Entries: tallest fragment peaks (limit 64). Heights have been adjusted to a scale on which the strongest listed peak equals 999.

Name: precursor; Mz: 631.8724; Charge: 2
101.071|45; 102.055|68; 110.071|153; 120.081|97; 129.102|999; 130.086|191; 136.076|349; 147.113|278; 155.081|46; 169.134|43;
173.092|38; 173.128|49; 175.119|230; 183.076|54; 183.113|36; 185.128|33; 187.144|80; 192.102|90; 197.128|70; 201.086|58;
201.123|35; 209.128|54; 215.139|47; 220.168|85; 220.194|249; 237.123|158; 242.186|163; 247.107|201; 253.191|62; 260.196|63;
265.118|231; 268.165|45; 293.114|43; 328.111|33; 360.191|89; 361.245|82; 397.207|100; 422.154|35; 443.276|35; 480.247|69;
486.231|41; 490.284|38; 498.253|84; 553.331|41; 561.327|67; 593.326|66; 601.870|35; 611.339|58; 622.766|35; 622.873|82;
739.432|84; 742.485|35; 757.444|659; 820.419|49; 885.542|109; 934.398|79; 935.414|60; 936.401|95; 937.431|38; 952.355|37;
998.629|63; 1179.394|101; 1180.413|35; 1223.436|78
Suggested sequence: YTLKPVAETLK, probability 0.99
Formula: C59H99N13O17; Precursor error: +1.6 ppm; Share of listed intensity explained: 62%; Cleavages seen: 8 of 10; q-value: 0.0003; From protein: Phosphoglycerate kinase (PGK, P27362); Residues: 75-85; Order not fixed by the main ion series: Y1-T2, P5-V6
Interpreted peaks: y1 at 147.113, y2 at 260.196, y3 at 361.245, y4 at 490.284, y5 at 561.327, y7 at 757.444, y8 at 885.542, y8++ at 443.276, y9 at 998.629, b2 at 265.118, y1-H2O at 129.102, y1-NH3 at 130.086, y2-H2O at 242.186, y7-H2O at 739.432, b2-H2O at 247.107, b3-H2O at 360.191, a2 at 237.123, prec-H2O++ at 622.873, internal PVA at 268.165, internal PVAE at 397.207, internal PVAET at 498.253, internal PVAETL at 611.339, imm E at 102.055, imm Y at 136.076

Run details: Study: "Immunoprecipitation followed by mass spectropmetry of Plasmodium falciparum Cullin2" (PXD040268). Sample from Plasmodium falciparum 3D7. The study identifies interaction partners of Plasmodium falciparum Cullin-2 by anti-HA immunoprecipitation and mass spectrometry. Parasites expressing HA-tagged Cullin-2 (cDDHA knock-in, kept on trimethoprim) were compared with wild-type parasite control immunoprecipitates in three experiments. Sample conditions: material: asexual blood-stage parasites (saponin-isolated); genotype: PfCullin-2-cDDHA knock-in (HA-tagged); treatment: bait PfCullin-2-HA; extract: anti-HA immunoprecipitate. Digestion was done with trypsin. For these measurements the instrument was Q Exactive HF and fragmentation was done by HCD.